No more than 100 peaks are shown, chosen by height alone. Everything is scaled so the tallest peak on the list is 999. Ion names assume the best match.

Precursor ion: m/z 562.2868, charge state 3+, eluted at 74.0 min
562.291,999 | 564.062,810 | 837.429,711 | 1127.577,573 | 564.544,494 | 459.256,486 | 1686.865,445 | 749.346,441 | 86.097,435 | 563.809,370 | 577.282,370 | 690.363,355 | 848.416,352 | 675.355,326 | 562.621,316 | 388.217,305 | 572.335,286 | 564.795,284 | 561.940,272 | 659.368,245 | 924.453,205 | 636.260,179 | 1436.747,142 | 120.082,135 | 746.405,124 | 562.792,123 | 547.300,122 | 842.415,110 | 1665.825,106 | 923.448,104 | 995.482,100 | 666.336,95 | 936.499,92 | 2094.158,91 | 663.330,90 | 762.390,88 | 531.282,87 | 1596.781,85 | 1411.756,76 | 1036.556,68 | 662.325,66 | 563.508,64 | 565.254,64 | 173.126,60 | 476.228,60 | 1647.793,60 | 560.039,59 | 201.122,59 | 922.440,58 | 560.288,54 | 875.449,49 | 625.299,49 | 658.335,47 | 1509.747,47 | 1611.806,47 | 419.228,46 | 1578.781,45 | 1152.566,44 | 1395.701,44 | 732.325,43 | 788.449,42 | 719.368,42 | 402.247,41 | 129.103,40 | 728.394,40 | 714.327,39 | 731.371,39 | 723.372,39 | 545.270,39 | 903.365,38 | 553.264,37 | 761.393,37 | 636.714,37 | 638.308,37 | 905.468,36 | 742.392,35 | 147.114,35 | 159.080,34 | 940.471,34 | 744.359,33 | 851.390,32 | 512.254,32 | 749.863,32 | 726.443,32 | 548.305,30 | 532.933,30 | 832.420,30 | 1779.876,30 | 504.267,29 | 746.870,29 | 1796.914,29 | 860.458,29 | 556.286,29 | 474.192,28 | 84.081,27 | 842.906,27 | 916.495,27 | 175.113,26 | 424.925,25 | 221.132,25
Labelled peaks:
84.08	imm(K-NH3)
86.10	imm(L/I)
120.08	imm(F)
129.10	y(1)-H2O
147.11	y(1)
419.23	y(7)^2+
476.23	y(4)
556.29	parent-H2O^3+
577.28	y(5)
636.26	b(5)
690.36	y(6)
732.33	b(6)-NH3
749.35	b(6)
837.43	y(7)
848.42	b(7)
936.50	y(8)
995.48	b(8)
Matches: {"KDYNDLVFLTAEEK": "99%"}
Modifications: none; Monoisotopic mass: 1683.8356 Da; Precursor mass error: +1.8 ppm; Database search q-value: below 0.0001; Species: Pseudomonas fluorescens; Neutral mass: 1683.839 Da; Order not fixed by the main ion series: K1-D5, A11-E13

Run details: Organism(s): Pseudomonas fluorescens. Protease used: trypsin. Instrument: TripleTOF 6600.